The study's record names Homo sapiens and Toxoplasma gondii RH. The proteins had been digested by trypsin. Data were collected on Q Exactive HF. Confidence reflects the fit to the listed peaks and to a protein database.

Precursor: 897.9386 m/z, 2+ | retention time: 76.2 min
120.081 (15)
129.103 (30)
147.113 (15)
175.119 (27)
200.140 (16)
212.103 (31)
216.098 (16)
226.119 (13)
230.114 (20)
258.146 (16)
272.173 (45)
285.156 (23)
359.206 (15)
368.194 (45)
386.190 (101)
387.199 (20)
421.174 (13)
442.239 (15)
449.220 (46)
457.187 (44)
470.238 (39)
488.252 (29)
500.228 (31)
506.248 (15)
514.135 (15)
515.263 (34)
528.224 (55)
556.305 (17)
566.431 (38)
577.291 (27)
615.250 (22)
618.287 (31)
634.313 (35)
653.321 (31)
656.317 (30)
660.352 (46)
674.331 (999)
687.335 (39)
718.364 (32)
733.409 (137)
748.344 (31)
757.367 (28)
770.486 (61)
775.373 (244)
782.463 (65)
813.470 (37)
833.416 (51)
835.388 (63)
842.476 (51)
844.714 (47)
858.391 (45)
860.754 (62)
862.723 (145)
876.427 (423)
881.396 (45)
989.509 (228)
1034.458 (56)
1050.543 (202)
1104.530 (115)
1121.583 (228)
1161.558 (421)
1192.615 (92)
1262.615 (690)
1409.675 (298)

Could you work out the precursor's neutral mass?
1793.863 Da [(m/z − 1.00728) × 2].

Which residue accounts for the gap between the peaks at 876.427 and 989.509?
Measured gap 113.082 versus residue mass 113.084: a match to leucine or isoleucine (L/I).

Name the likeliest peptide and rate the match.
GVQTFTGDITTPQC(cam)AAK (0.99)

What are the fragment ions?
147.113	y1
449.220	y4
674.331	y6
775.373	y7
876.427	y8
989.509	y9
1104.530	y10
1161.558	y11
1262.615	y12
1409.675	y13
285.156	b3
634.313	b6
200.140	y2-H2O
757.367	y7-H2O
368.194	b4-H2O
515.263	b5-H2O
129.103	a2
212.103	QT-H2O internal
226.119	PQ internal
230.114	QT internal
421.174	FTGD internal
457.187	PQC(cam)A internal
528.224	PQC(cam)AA internal
120.081	immonium F